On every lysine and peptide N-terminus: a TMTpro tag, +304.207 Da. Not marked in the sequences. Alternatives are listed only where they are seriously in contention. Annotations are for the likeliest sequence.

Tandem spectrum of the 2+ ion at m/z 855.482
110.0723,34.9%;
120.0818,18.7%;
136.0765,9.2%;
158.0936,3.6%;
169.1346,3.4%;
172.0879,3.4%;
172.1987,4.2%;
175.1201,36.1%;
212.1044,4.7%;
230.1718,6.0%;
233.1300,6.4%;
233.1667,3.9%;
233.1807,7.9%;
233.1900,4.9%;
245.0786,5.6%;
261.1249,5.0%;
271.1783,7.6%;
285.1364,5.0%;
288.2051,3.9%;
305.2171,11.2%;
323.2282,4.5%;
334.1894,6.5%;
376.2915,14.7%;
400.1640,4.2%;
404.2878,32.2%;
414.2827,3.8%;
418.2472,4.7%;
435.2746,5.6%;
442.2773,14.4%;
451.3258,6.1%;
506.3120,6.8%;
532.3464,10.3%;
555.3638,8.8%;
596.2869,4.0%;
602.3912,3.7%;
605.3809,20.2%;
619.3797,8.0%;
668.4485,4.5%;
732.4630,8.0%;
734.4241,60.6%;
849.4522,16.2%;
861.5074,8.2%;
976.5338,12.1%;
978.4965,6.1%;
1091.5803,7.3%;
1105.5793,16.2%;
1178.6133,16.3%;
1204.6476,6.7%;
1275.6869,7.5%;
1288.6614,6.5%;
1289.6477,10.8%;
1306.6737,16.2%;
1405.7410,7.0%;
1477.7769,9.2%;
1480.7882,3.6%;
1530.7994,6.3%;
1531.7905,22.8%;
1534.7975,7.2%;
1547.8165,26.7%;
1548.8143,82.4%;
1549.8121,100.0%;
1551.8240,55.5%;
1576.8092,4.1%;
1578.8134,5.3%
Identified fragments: 120.0818: immonium F, 158.0936: y1-NH3, 175.1201: y1, 245.0786: int. Q[+0.9840]D, 271.1783: y2-NH3, 288.2051: y2, 305.2171: intact tag, 376.2915: a1, 404.2878: b1, 418.2472: y3-NH3, 435.2746: y3, 506.3120: y4, 532.3464: b2, 605.3809: y5, 619.3797: b3, 732.4630: b4, 734.4241: y6, 849.4522: y7, 861.5074: b5, 976.5338: b6, 978.4965: y8, 1091.5803: y9, 1105.5793: b7, 1178.6133: y10, 1204.6476: b8, 1275.6869: b9, 1288.6614: y11-H2O, 1289.6477: y11-NH3, 1306.6737: y11
Peptide call: VQSLQ[+0.9840]DEVAFLR (confidence 0.99)
PTMs: deamidation on Q5
Theoretical neutral mass: 1708.9320 Da
Backbone bonds with an ion: 11 of 11
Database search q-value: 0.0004
Protein's organism: Mus musculus
Precursor neutral mass: 1708.949 Da

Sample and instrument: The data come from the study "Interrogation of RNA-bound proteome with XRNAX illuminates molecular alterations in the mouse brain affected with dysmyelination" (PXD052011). The sample comes from Mus musculus. The study used XRNAX RNA-protein interactome capture after UV crosslinking of mouse brain homogenates to profile RNA-bound proteins in dysmyelinated (shiverer) brain compared with wild type, alongside whole brain proteomics. Homogenization by cryo-pulverization or Dounce homogenization was also compared. Samples were TMT-multiplexed, so each run holds several conditions. Sample details: material: whole brain. Peptides were generated by digestion with trypsin. Spectra from Q Exactive HF-X, fragmentation method HCD.